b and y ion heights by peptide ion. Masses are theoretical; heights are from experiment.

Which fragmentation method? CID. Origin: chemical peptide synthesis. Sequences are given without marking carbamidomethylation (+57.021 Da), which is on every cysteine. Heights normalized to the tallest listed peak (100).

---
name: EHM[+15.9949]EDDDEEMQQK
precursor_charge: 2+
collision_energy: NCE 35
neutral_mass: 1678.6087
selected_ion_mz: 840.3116
moz: [267.109, 275.171, 387.124, 403.230, 414.144, 509.159, 534.270, 543.187, 633.743, 658.214, 663.313, 703.230, 707.261, 767.259, 773.241, 775.790, 792.356, 888.268, 907.383, 1017.310, 1022.410, 1137.436, 1146.353, 1266.479, 1277.393, 1405.452, 1413.514, 1533.510]
i: [19, 6, 5, 24, 8, 4, 45, 5, 2, 16, 36, 5, 37, 16, 23, 44, 69, 17, 50, 16, 66, 57, 20, 66, 27, 15, 100, 16]
ann: ["b2", "y2", "b6(2+)", "y3", "b3", "b8(2+)", "y4", "b4", "y10(2+)", "b5", "y5", "b11(2+)", "y11(2+)", "b12(2+)", "b6", "y12(2+)", "y6", "b7", "y7", "b8", "y8", "y9", "b9", "y10", "b10", "b11", "y11", "b12"]

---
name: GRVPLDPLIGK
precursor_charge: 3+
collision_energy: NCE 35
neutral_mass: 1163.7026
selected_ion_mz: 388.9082
moz: [147.113, 157.103, 159.113, 204.134, 205.629, 214.130, 264.181, 313.198, 317.218, 321.695, 378.237, 410.251, 424.753, 430.302, 476.297, 523.335, 527.355, 554.348, 638.362, 642.382, 735.415, 755.466, 848.499, 852.519, 951.587]
i: [2, 1, 1, 5, 9, 2, 100, 18, 15, 50, 4, 8, 5, 7, 2, 17, 86, 1, 39, 23, 1, 1, 1, 1, 1]
ann: ["y1", "b3(2+)", "y3(2+)", "y2", "b4(2+)", "b2", "y5(2+)", "b3", "y3", "y6(2+)", "y7(2+)", "b4", "b8(2+)", "y4", "y9(2+)", "b5", "y5", "y10(2+)", "b6", "y6", "b7", "y7", "b8", "y8", "y9"]

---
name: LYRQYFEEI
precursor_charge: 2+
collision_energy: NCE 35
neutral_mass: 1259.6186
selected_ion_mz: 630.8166
moz: [261.145, 277.155, 281.161, 390.187, 433.256, 436.227, 492.743, 500.748, 537.255, 561.314, 565.269, 574.275, 700.319, 724.378, 828.377, 871.446, 984.479, 1000.489, 1129.531, 1147.542]
i: [7, 6, 1, 5, 9, 1, 1, 12, 10, 5, 100, 5, 2, 21, 5, 34, 8, 46, 16, 1]
ann: ["y2", "b2", "b4(2+)", "y3", "b3", "b6(2+)", "y7(2+)", "b7(2+)", "y4", "b4", "b8(2+)", "y8(2+)", "y5", "b5", "y6", "b6", "y7", "b7", "b8", "y8"]

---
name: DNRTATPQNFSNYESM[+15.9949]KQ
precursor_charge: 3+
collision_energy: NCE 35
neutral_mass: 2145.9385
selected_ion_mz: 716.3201
moz: [230.077, 244.117, 255.123, 275.171, 330.159, 378.685, 386.178, 401.176, 422.207, 442.715, 458.197, 487.226, 499.736, 501.713, 509.239, 558.263, 573.270, 575.248, 616.786, 632.269, 638.281, 659.311, 673.808, 744.825, 755.339, 756.363, 795.349, 801.345, 819.861, 830.867, 863.377, 881.391, 884.422, 915.388, 936.894, 959.442, 998.465, 1000.942, 1002.420, 1016.463, 1145.533, 1149.488, 1232.565, 1263.531, 1346.608, 1391.590, 1488.642, 1725.746]
i: [1, 7, 1, 12, 3, 3, 4, 4, 6, 7, 3, 7, 14, 9, 37, 28, 35, 15, 27, 24, 41, 100, 45, 92, 44, 12, 23, 26, 50, 28, 16, 19, 12, 40, 25, 18, 10, 74, 50, 3, 9, 7, 3, 6, 1, 1, 1, 1]
ann: ["b2", "b4(2+)", "y4(2+)", "y2", "b6(2+)", "b7(2+)", "b3", "y6(2+)", "y3", "b8(2+)", "y7(2+)", "b4", "b9(2+)", "y8(2+)", "y4", "b5", "b10(2+)", "y9(2+)", "b11(2+)", "y10(2+)", "y5", "b6", "b12(2+)", "y12(2+)", "b13(2+)", "b7", "y13(2+)", "y6", "b14(2+)", "y14(2+)", "b15(2+)", "y15(2+)", "b8", "y7", "b16(2+)", "y16(2+)", "b9", "b17(2+)", "y8", "y17(2+)", "b10", "y9", "b11", "y10", "b12", "y11", "y12", "b15"]

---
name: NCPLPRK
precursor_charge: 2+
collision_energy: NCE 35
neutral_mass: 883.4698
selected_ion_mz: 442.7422
moz: [147.113, 257.179, 275.081, 303.214, 305.705, 372.134, 385.721, 400.267, 485.218, 513.351, 582.270, 610.404, 738.372, 770.434]
i: [1, 1, 38, 1, 2, 1, 12, 7, 1, 2, 1, 100, 1, 1]
ann: ["y1", "y4(2+)", "b2", "y2", "y5(2+)", "b3", "y6(2+)", "y3", "b4", "y4", "b5", "y5", "b6", "y6"]